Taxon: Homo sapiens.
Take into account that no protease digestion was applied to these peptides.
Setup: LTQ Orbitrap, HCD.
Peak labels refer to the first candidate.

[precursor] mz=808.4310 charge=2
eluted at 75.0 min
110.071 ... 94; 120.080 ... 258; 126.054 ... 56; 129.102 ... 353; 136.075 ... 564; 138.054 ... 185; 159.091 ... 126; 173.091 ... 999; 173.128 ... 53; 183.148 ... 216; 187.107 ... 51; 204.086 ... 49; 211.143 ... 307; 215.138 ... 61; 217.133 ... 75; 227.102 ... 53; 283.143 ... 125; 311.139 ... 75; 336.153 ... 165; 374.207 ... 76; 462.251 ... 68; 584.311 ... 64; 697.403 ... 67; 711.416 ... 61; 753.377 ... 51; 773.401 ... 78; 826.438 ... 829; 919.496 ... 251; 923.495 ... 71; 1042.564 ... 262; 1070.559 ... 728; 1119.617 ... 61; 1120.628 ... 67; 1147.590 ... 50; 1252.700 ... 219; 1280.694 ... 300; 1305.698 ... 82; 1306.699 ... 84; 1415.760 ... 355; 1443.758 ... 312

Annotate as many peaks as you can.
173.091 y2 +PG
336.153 y3 +Y
711.416 b6
826.438 b7 +D
923.495 b8 +P
462.251 b8 2+
1070.559 b9 +F
584.311 b10 2+ +P
1280.694 b11 +L
1443.758 b12 +Y
215.138 a2
1042.564 a9
1252.700 a11
1415.760 a12
183.148 PL-CO internal
211.143 PL internal
374.207 PLY internal
120.080 Imm-F
136.075 Imm-Y

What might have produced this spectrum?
{"EIRLAQDPFPLYPG": "near certain"}

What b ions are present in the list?
b6, b7, b8, b9, b10, b11 and b12.